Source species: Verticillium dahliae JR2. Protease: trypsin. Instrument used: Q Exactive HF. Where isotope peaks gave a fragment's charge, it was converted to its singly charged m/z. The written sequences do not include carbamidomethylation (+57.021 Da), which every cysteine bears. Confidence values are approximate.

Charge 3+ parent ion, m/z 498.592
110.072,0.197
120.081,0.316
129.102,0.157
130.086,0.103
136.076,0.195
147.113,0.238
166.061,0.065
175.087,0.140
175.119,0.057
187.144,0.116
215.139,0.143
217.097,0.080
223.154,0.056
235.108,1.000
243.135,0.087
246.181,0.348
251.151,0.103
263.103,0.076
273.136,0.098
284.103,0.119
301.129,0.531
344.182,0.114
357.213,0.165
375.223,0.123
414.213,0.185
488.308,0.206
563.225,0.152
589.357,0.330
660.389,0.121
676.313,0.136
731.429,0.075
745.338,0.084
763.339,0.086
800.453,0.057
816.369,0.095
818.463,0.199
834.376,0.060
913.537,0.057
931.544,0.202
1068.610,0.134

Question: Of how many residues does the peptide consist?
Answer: 13 amino acid residues.

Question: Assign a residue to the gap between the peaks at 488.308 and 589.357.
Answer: It works out to 101.049, which fits threonine (T) (residue mass 101.048).

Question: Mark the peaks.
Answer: 147.113 is y_1 | 246.181 is y_2 | 375.223 is y_3 | 488.308 is y_4 | 589.357 is y_5 | 660.389 is y_6 | 731.429 is y_7 | 818.463 is y_8 | 931.544 is y_9 | 1068.610 is y_10 | 263.103 is b_2 | 563.225 is b_4 | 676.313 is b_5 | 763.339 is b_6 | 834.376 is b_7 | 129.102 is y_1-H2O | 130.086 is y_1-NH3 | 357.213 is y_3-H2O | 800.453 is y_8-H2O | 913.537 is y_9-H2O | 745.338 is b_6-H2O | 816.369 is b_7-H2O | 235.108 is a_2 | 187.144 is internal-TL-CO | 215.139 is internal-TL | 223.154 is internal-HL-CO | 243.135 is internal-LE | 251.151 is internal-HL | 273.136 is internal-YH-CO | 301.129 is internal-YH | 344.182 is internal-TLE | 414.213 is internal-YHL | 110.072 is imm(H) | 120.081 is imm(F) | 136.076 is imm(Y)

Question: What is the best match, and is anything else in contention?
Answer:
1) DFYHLSAATLEVK	0.99

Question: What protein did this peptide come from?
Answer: Mitochondrial outer membrane protein porin (BJF96_g2586, A0A2J8DCR5), residues 20 to 32.

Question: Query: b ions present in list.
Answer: b2, b4, b5, b6 and b7.

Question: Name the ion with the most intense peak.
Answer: It is a_2 at m/z 235.108: the first 2 residues (DF), charge 1+, minus CO.